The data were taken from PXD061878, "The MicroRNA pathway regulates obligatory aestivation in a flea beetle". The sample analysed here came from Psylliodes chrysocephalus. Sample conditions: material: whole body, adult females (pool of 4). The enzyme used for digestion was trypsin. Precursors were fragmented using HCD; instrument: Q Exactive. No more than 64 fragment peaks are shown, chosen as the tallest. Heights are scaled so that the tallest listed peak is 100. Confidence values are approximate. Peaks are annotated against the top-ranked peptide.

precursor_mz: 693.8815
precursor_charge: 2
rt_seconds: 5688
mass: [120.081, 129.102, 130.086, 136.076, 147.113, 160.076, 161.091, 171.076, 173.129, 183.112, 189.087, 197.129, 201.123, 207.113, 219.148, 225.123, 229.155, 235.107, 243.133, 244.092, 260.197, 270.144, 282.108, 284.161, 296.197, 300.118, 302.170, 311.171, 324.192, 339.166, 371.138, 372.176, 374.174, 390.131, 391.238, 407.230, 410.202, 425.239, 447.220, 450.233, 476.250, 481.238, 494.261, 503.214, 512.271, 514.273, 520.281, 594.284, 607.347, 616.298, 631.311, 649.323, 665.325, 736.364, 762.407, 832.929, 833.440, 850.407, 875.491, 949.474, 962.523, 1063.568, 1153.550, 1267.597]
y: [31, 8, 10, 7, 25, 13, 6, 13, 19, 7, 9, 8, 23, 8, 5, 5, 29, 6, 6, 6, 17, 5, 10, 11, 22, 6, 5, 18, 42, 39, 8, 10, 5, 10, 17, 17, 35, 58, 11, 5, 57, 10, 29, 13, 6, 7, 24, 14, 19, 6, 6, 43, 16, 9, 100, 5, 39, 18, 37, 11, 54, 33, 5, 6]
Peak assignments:
  129.10 y1-H2O
  130.09 y1-NH3
  147.11 y1
  161.09 internal TS-CO
  171.08 internal TS-H2O
  173.13 internal VT-CO
  183.11 internal VT-H2O
  189.09 internal TS
  197.13 a2
  201.12 internal VT
  207.11 b2-H2O
  225.12 b2
  243.13 internal IE
  260.20 y2
  284.16 internal TSI-H2O
  296.20 a3
  302.17 internal TSI
  324.19 b3
  372.18 internal IEE
  374.17 internal EMI
  390.13 internal EEM
  391.24 y3
  407.23 b4-H2O
  425.24 b4
  494.26 b5-H2O
  503.21 internal IEEM
  512.27 b5
  520.28 y4
  607.35 b6-H2O
  631.31 y5-H2O
  649.32 y5
  762.41 y6
  875.49 y7
  962.52 y8
  1063.57 y9
Proposed sequence: (-17.03)-QLVTSIIEEMIK, very high
PTMs: cyclisation to pyroglutamate on the N-terminus
Calculated monoisotopic mass: 1385.7476 Da
Error: +0.6 ppm
Explained intensity: 62%
Protein match: Double-strand break repair protein (PSYICH_LOCUS2802, A0A9P0CH36)
Residues: 344-355
Taxon: Psylliodes chrysocephalus
Precursor neutral mass: 1385.748 Da
Order taken from the database: Q1-L2